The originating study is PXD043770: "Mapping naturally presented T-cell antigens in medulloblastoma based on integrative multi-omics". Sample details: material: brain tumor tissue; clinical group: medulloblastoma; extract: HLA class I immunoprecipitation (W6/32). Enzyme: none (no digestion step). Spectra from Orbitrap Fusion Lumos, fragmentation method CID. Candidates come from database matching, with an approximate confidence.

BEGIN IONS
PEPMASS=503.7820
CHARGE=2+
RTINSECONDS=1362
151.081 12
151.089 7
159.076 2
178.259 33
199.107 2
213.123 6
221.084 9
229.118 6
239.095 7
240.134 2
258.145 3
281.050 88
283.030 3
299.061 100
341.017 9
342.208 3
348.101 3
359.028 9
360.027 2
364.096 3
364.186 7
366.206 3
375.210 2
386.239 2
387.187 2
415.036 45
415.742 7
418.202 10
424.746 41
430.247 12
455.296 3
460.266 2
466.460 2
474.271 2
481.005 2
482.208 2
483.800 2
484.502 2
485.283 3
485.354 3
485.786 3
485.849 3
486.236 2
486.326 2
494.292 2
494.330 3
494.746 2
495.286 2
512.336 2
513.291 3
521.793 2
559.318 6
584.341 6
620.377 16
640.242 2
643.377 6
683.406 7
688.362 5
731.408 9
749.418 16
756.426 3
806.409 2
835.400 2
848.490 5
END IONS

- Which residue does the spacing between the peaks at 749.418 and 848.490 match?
  Difference 99.072, in line with valine (V) (residue mass 99.068).

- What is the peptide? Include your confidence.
  SAVEKKPTF, near certain, 99%

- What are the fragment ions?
  159.076 [b2], 240.134 [b3-H2O], 258.145 [b3], 364.186 [y3], 366.206 [y6-H2O++], 375.210 [y6++], 386.239 [internal EKK], 387.187 [b4], 415.742 [y7-H2O++], 424.746 [y7++], 455.296 [internal KKPT], 460.266 [y8++], 474.271 [y4-H2O], 620.377 [y5], 643.377 [b6], 731.408 [y6-H2O], 749.418 [y6], 848.490 [y7]

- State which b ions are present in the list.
  b2, b3, b4 and b6.